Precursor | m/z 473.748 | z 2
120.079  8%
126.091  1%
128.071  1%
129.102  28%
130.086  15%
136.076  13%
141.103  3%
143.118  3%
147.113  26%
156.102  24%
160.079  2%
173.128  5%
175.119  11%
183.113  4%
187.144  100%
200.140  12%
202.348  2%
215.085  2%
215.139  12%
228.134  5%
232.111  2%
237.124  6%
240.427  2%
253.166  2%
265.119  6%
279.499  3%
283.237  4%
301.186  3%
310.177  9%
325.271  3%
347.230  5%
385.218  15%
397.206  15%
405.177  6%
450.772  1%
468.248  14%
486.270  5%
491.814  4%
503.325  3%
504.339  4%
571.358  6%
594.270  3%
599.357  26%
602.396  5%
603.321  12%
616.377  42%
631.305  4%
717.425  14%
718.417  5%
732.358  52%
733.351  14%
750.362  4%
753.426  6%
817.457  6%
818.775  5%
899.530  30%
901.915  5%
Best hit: TITYASYK - near certain, 99%
Mods: none | Elemental formula: C44H67N9O14 | Share of listed intensity explained: 48% | Protein match: GTP cyclohydrolase 1 (PF3D7_1224000, Q8I5H7) | Taxon: Plasmodium falciparum | Observed mass: 945.481 Da | Residues whose order the peaks leave open: T1-I2
Explained peaks: a2 (187.144), y6 (732.358), y1-H2O (129.102), y1 (147.113), y1-NH3 (130.086), y3 (397.206), y4 (468.248), Y immonium (136.076), b2 (215.139), y2 (310.177), internal-TY (265.119), internal-TY-CO (237.124), y5 (631.305)

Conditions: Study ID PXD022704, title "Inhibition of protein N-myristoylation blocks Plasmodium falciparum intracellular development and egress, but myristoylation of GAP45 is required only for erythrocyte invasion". Sample species: Plasmodium falciparum 3D7. Digestion of the proteins employed trypsin. MS/MS acquired on Q Exactive.